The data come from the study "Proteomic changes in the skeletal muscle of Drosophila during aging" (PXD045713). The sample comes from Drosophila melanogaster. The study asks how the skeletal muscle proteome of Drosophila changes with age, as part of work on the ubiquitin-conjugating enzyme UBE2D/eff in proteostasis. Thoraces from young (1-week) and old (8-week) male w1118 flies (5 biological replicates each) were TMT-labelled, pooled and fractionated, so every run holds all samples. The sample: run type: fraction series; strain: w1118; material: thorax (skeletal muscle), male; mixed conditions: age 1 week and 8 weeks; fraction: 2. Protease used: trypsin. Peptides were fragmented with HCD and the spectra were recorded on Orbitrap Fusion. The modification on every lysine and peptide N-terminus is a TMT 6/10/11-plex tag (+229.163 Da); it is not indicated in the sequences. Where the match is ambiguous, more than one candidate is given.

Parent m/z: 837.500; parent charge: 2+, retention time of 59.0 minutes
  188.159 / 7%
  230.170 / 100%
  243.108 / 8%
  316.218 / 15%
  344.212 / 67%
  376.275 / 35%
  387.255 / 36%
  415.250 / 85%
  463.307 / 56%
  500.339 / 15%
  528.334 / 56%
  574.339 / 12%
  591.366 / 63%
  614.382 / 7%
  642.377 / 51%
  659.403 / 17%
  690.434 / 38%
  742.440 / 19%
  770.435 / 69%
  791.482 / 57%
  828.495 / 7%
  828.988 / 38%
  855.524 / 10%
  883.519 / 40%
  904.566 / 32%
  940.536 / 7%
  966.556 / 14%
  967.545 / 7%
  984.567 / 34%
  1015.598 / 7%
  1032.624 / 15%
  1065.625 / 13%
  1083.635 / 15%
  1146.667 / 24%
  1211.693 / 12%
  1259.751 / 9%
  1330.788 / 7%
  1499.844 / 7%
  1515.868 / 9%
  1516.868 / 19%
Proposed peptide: NALNQLTVQSK
Probability correct: 99%
Modified residues: only the fixed ones; Share of listed intensity explained: 94%; Protein match: Alpha-mannosidase (LManII, Q8IPB7); Location: 458-468; Species: Drosophila melanogaster; Precursor neutral mass: 1672.985 Da
Marked peaks: whole tag (230.170), b2+ (415.250), b5+ (770.435), b1+ (344.212), y3+ (591.366), y5+ (791.482), b3+ (528.334), y2+ (463.307), b4+ (642.377), b6+ (883.519), y4+ (690.434), precursor-NH3++ (828.988), a2+ (387.255), y1+ (376.275), b7+ (984.567), y6+ (904.566), y8+ (1146.667), a5+ (742.440), y7+ (1032.624), a3+ (500.339), a1+ (316.218), b8+ (1083.635), b7-H2O+ (966.556), b8-H2O+ (1065.625), y3-NH3+ (574.339), b9+ (1211.693), a6+ (855.524), y9+ (1259.751), internal-NQ (243.108), a4+ (614.382), b7-NH3+ (967.545), precursor-H2O++ (828.495), y7-NH3+ (1015.598), y10+ (1330.788)